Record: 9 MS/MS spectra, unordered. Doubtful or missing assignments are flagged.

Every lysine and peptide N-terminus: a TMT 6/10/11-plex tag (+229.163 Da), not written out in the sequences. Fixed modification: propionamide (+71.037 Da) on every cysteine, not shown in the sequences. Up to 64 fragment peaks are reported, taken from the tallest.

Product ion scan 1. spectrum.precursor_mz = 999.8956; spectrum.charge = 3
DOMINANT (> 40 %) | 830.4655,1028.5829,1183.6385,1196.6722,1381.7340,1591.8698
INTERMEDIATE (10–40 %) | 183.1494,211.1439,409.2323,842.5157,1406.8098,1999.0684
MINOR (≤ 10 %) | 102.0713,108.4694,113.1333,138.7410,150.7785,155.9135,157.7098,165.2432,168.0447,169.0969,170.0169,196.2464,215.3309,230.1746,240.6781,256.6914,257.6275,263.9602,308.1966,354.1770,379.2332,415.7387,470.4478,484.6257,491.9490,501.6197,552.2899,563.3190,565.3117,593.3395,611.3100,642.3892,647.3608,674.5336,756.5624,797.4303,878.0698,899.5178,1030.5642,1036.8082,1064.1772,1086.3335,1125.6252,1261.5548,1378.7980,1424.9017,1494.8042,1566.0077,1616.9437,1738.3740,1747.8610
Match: LLEGSLGEPAPLPLPTPQQPPAGVPHR
Probability: 0.90
Modifications: only the fixed ones
Bond coverage: 11 of 26
Peak assignments: 1381.7340 (y13), 1028.5829 (b8), 1591.8698 (y15), 1196.6722 (b10), 1183.6385 (y11), 830.4655 (y8), 183.1494 (internal PL-28), 1406.8098 (b12), 211.1439 (internal PL), 409.2323 (y3), 842.5157 (b6), 415.7387 (y8^2), 169.0969 (internal PA), 379.2332 (internal PAPL), 308.1966 (internal PLP), 354.1770 (internal PQQ), 1616.9437 (b14), 1494.8042 (y14), 565.3117 (y5), 1125.6252 (b9)

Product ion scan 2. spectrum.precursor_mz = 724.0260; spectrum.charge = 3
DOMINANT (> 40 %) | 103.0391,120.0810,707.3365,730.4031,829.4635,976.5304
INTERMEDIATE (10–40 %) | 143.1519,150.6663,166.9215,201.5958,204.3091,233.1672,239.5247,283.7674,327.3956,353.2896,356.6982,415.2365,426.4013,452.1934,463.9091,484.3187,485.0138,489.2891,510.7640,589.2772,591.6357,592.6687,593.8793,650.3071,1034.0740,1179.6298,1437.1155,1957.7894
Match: TSAPSGVFLENMGGPFCR
Probability: 0.90
Modifications: only the fixed ones
Bond coverage: 6 of 17
Peak assignments: 707.3365 (y6), 829.4635 (b7), 120.0810 (imm(F)), 730.4031 (b6), 976.5304 (b8), 650.3071 (y5), 489.2891 (b3)

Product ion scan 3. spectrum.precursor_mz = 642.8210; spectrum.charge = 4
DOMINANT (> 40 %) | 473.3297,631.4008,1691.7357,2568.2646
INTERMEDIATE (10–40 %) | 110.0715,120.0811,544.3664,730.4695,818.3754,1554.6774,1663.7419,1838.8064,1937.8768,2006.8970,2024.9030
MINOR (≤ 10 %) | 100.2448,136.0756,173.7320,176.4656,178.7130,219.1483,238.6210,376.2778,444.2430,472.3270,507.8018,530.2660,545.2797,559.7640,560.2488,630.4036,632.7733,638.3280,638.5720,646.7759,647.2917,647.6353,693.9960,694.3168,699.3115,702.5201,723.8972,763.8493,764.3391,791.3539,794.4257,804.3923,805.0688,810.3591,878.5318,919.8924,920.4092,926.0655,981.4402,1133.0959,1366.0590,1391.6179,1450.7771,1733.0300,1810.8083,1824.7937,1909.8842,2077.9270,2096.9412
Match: AEDSGEYHCVYHFVSAPK
Probability: 0.99
Modifications: only the fixed ones
Bond coverage: 13 of 17
Peak assignments: 473.3297 (y2), 631.4008 (y4), 1691.7357 (b12), 2568.2646 (p), 110.0715 (imm(H)), 1554.6774 (b11), 120.0811 (imm(F)), 730.4695 (y5), 1838.8064 (b13), 1663.7419 (a12), 2006.8970 (b15-18), 544.3664 (y3), 2024.9030 (b15), 818.3754 (b6), 1937.8768 (b14), 981.4402 (b7), 1450.7771 (y10), 136.0756 (imm(Y)), 1391.6179 (b10), 1810.8083 (a13), 1909.8842 (a14), 2077.9270 (b16-18), 376.2778 (y1), 545.2797 (b3), 794.4257 (y11^2), 638.5720 (p-17^4), 646.7759 (b9^2), 507.8018 (y7^2)

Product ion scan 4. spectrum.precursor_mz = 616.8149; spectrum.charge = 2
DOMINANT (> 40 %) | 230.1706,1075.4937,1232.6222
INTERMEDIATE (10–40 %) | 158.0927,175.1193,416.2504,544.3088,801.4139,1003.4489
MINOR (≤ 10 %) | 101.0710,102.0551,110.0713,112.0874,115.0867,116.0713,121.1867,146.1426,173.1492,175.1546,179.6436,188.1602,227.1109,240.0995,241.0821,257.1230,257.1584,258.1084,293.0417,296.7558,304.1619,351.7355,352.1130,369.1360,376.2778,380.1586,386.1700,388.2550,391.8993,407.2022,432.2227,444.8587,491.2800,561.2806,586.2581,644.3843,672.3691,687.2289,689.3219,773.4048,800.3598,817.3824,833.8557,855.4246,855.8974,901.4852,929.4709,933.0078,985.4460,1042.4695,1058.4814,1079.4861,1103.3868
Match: WQQEQER
Probability: 0.99
Modifications: only the fixed ones
Bond coverage: 6 of 6
Peak assignments: 230.1706 (intact tag), 1232.6222 (p), 175.1193 (y1), 544.3088 (b2), 801.4139 (b4), 416.2504 (b1), 158.0927 (y1-17), 432.2227 (y3), 672.3691 (b3), 817.3824 (y6), 102.0551 (imm(E)), 101.0710 (imm(Q)), 388.2550 (a1), 689.3219 (y5), 112.0874 (imm(R-17)), 304.1619 (y2), 800.3598 (y6-17), 929.4709 (b5), 386.1700 (internal QQE)

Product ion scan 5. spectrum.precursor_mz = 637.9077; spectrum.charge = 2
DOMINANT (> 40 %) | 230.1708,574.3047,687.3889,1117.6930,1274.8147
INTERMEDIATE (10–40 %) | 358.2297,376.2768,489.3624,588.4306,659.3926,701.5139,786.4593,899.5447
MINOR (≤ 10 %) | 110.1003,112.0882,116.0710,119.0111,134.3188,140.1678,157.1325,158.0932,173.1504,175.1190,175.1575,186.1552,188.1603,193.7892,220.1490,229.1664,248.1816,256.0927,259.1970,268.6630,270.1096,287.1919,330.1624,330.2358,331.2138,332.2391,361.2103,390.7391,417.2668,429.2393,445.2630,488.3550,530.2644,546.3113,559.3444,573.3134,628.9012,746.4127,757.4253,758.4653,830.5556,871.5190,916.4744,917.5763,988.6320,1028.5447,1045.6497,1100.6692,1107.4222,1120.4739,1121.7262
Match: GASEIVLK
Probability: 0.99
Modifications: only the fixed ones
Bond coverage: 7 of 7
Peak assignments: 1274.8147 (p), 230.1708 (intact tag), 574.3047 (b4), 687.3889 (b5), 786.4593 (b6), 376.2768 (y1), 489.3624 (y2), 588.4306 (y3), 899.5447 (b7), 659.3926 (a5), 701.5139 (y4), 358.2297 (b2), 546.3113 (a4), 287.1919 (b1), 445.2630 (b3), 330.2358 (a2), 259.1970 (a1), 988.6320 (y7), 758.4653 (a6), 417.2668 (a3), 830.5556 (y5), 628.9012 (p-18^2)

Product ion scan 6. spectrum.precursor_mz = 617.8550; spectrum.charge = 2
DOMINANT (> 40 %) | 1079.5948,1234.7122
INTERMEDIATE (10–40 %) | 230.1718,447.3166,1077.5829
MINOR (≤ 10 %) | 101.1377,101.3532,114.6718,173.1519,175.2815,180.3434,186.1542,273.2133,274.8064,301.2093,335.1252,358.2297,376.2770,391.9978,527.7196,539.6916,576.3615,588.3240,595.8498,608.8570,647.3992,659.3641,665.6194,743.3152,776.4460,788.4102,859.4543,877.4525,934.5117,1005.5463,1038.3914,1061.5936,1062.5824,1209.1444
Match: AGTEAEAK
Probability: 0.99
Modifications: only the fixed ones
Bond coverage: 7 of 7
Peak assignments: 1234.7122 (p), 230.1718 (intact tag), 447.3166 (y2), 934.5117 (y7), 788.4102 (b6), 588.3240 (b4), 301.2093 (b1), 376.2770 (y1), 273.2133 (a1), 647.3992 (y4), 608.8570 (p-18^2), 659.3641 (b5), 576.3615 (y3), 859.4543 (b7), 358.2297 (b2), 776.4460 (y5)

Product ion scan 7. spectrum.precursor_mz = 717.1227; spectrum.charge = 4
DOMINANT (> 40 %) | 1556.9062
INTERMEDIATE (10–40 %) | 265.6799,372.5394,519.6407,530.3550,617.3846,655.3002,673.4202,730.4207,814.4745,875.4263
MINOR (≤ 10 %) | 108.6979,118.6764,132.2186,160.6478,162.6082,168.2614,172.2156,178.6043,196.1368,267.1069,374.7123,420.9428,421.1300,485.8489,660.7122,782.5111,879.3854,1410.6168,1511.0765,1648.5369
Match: EHANIDAQSGSQAPNPSTTISPGK
Probability: 0.60
Peak assignments: 617.3846 (y4), 530.3550 (y3), 814.4745 (y6-17), 875.4263 (b15^2), 265.6799 (y3^2)

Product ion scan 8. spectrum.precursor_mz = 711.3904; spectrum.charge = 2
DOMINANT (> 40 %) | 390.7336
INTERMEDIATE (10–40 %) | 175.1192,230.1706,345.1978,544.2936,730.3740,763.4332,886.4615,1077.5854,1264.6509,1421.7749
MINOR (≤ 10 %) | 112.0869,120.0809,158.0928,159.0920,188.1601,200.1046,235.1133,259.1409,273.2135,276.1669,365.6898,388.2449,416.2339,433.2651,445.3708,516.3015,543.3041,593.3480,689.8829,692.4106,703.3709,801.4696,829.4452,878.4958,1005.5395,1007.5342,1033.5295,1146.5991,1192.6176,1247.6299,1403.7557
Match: DAQWVGFITR
Probability: 0.99
Modifications: only the fixed ones
Bond coverage: 9 of 9
Peak assignments: 1421.7749 (p), 1077.5854 (y9), 544.2936 (b3), 230.1706 (intact tag), 175.1192 (y1), 730.3740 (b4), 345.1978 (b1), 886.4615 (b6), 120.0809 (imm(F)), 259.1409 (y2-17), 1033.5295 (b7), 159.0920 (imm(W)), 1005.5395 (a7), 416.2339 (b2), 878.4958 (y7), 692.4106 (y6), 158.0928 (y1-17), 829.4452 (b5), 388.2449 (a2), 516.3015 (a3), 593.3480 (y5), 276.1669 (y2), 112.0869 (imm(R-17))

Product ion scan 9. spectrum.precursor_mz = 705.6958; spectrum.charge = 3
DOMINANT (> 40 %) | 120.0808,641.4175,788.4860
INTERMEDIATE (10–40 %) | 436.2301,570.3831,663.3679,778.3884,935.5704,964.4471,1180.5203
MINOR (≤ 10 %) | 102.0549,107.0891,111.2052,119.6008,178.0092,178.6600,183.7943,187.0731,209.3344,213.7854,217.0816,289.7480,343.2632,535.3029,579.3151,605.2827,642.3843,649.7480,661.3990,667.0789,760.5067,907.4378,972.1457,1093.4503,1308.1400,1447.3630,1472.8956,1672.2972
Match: IINAFFSEGEDQVNFR
Probability: 0.99
Modifications: only the fixed ones
Bond coverage: 10 of 15
Peak assignments: 120.0808 (imm(F)), 641.4175 (b4), 788.4860 (b5), 964.4471 (y8), 570.3831 (b3), 1180.5203 (y10), 935.5704 (b6), 663.3679 (y5), 778.3884 (y6), 436.2301 (y3), 907.4378 (y7), 535.3029 (y4), 217.0816 (internal SE), 102.0549 (imm(E)), 187.0731 (internal EG)

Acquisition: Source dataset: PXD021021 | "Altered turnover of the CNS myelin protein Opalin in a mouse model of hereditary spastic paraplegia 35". The sample under study is from Mus musculus. The protease used was trypsin. Measurements were performed with LTQ Orbitrap Velos as the instrument. Note that fragments of known charge are reported as if singly charged.